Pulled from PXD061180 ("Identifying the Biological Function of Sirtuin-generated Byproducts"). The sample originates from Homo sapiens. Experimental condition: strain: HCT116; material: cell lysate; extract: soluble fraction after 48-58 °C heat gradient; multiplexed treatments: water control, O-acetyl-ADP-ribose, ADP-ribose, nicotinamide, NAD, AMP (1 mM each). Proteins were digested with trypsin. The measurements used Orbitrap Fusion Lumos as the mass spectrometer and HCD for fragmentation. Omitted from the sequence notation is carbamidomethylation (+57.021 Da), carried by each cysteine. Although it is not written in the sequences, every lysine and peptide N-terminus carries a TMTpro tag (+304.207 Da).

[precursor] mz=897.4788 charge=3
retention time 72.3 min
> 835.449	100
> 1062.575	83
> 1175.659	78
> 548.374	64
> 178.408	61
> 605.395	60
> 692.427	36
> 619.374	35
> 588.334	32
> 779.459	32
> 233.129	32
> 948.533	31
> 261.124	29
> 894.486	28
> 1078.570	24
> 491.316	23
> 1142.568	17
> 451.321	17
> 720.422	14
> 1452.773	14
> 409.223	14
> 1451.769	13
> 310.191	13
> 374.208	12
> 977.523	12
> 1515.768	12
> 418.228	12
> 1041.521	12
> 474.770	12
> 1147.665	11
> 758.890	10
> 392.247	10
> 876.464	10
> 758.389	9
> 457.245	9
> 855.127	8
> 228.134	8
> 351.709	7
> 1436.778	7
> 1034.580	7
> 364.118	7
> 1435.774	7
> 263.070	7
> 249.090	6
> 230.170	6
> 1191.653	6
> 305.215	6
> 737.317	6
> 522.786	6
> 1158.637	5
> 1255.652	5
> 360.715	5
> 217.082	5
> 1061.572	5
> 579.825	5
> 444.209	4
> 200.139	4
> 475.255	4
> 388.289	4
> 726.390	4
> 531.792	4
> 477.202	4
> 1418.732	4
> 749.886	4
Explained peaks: y1 +K = 451.321, y2 +P = 548.374, y3 +G = 605.395, y4 +S = 692.427, y5 +S = 779.459, y6 +D = 894.486, y7 +M[+15.9949] = 1041.521, y8 +T = 1142.568, y9 +L = 1255.652, y11 +PY = 1515.768, y11(2+) = 758.389, b1 +S = 392.247, b2 +V = 491.316, b3 +Q = 619.374, b4 +T = 720.422, b5 +D = 835.449, b6 +I = 948.533, b7 +N = 1062.575, b8 +L = 1175.659, b10 +PY = 1435.774, y7-CH4SO = 977.523, y8-CH4SO = 1078.570, y9-CH4SO = 1191.653, y11-CH4SO = 1451.769, y11-CH4SO(2+) = 726.390, b8-NH3 = 1158.637, a7 = 1034.580, a8 = 1147.665, int. VQ-CO = 200.139, int. TD = 217.082, int. VQ = 228.134, int. PY-CO = 233.129, int. TM[+15.9949] = 249.090, int. PY = 261.124, int. M[+15.9949]D = 263.070, int. TM[+15.9949]D = 364.118, int. LPY = 374.208, int. VQTD = 444.209, int. PYLT = 475.255, int. LTM[+15.9949]D = 477.202, int. PYLTM[+15.9949]D = 737.317, intact tag = 305.215, y11(2+) 13C = 758.890, b10 13C = 1436.778, y11-CH4SO 13C = 1452.773
Top hit: SVQTDINLPYLTM[+15.9949]DSSGPK
Confidence in the match: near certain
Other contenders: -
Elemental formula: C105[13C]14H194N24[15N]4O39S | Share of listed intensity explained: 81% | Bond coverage: 17 of 18 | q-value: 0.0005 | Precursor neutral mass: 2689.415 Da | Termini: one end was not made by the enzyme | Residues whose order the peaks leave open: P9-Y10